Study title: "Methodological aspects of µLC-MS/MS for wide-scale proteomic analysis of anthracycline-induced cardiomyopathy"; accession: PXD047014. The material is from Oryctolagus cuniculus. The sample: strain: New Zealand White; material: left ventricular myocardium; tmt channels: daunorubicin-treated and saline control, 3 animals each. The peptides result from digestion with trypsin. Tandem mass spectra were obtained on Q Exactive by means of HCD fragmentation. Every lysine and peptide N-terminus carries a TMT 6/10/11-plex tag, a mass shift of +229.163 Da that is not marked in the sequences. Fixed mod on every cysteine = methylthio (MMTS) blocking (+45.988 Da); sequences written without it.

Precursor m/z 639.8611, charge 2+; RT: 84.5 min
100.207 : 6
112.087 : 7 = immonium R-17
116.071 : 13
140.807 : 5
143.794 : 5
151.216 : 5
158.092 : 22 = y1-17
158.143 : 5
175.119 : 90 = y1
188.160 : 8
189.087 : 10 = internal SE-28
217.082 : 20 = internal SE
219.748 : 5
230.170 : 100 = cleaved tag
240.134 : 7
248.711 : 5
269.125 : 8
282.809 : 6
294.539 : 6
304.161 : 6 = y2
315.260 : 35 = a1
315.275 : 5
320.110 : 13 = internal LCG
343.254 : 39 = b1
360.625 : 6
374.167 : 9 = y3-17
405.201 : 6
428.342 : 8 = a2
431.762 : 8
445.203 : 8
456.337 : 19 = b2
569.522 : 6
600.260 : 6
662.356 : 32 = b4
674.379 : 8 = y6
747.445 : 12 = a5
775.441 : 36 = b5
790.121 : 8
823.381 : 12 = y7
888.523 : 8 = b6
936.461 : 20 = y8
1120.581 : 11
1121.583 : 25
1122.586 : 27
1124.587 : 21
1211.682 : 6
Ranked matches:
1) LLCGLLSER	near certain
Theoretical neutral mass: 1277.7039 Da; Bonds covered: 8 of 8; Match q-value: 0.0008; Protein match: Macrophage migration inhibitory factor (MIF, G1U1Q8); Position in protein: 79-87; Taxon: Oryctolagus cuniculus